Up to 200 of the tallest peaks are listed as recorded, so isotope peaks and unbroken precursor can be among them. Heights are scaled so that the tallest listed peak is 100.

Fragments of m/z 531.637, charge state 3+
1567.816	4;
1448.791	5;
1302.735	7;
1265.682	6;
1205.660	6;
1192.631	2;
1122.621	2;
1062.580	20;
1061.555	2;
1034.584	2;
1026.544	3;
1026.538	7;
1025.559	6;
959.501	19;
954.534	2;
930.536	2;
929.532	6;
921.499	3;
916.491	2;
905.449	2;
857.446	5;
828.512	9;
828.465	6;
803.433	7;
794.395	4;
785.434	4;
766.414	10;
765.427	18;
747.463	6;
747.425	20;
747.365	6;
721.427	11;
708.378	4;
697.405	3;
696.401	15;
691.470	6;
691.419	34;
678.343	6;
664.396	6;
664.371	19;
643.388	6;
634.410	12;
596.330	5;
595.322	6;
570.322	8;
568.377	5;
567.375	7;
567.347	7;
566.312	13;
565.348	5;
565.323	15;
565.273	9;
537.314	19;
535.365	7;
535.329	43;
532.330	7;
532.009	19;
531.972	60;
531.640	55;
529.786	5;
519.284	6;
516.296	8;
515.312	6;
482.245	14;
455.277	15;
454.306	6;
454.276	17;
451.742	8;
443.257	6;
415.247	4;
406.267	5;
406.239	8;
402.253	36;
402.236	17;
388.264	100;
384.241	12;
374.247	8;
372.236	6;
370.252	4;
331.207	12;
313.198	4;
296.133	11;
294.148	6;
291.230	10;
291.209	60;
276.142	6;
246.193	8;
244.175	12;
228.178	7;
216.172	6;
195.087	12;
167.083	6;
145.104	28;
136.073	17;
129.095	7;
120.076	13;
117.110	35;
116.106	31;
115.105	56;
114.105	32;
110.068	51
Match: [iTRAQ4plex]-VSAYVTHGVFPK[iTRAQ4plex] (99%)
Mods: an iTRAQ 4-plex tag on the N-terminus and an iTRAQ 4-plex tag on K12; Molecular formula: C70[13C]6H117N17[15N]2O18; Monoisotopic mass: 1591.8966 Da; Intensity explained: 46%; Cleavages seen: 9 of 11; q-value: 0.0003; Precursor neutral mass: 1591.889 Da; Order not fixed by the main ion series: A3-V5
Annotated peaks: y(2) (388.264), y(1) (291.209), tag reporter (115.105), immonium H (110.068), y(3) (535.329), tag reporter (117.110), y(5) (691.419), tag reporter (114.105), tag reporter (116.106), b(5) (664.371), b(8) (959.501), b(6) (765.427), immonium Y (136.073), y(4) (634.410), b(2) (331.207), b(1) (244.175), b(3)-H2O (384.241), THG internal (296.133), a(3) (374.247), b(7)^2 (451.742), y(6) (828.465), y(7) (929.532), b(9)^2 (529.786), b(2)-H2O (313.198), y(2)-H2O (370.252), y(7) iso1 (930.536)

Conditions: Source organism: Arabidopsis thaliana. Recorded for this sample: material: root; fraction: SCX fraction 48. The digesting enzyme was trypsin. The data come from TripleTOF 5600.